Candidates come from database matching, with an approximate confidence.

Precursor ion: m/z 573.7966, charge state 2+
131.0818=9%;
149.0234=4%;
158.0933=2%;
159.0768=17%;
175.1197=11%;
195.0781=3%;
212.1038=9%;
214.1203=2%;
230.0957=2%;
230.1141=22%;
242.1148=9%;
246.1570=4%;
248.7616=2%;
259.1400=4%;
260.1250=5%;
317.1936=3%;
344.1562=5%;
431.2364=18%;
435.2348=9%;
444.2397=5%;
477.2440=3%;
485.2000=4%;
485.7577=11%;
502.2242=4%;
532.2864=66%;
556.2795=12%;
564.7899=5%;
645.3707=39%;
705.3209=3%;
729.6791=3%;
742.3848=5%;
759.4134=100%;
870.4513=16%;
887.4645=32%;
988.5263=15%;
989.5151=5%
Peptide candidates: {"SATQNLTNAAR": 0.99}
Modified residues: none
Matched intensity: 91%
Backbone bonds with an ion: 9 of 10
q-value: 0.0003
Observed mass: 1145.579 Da
Peak identities: 175.1197 y1+, 246.1570 y2+, 317.1936 y3+, 431.2364 y4+, 532.2864 y5+, 645.3707 y6+, 759.4134 y7+, 887.4645 y8+, 444.2397 y8++, 988.5263 y9+, 159.0768 b2+, 260.1250 b3+, 502.2242 b5+, 158.0933 y1-NH3+, 742.3848 y7-NH3+, 870.4513 y8-NH3+, 435.2348 y8-H2O++, 485.7577 y9-H2O++, 242.1148 b3-H2O+, 485.2000 b5-NH3+, 131.0818 a2+, 564.7899 precursor-H2O++, 212.1038 int TQ-H2O, 230.1141 int TQ, 344.1562 int TQN

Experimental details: Proteins were cut into peptides with trypsin. The mass spectrometer used was Q Exactive, with HCD as the fragmentation method.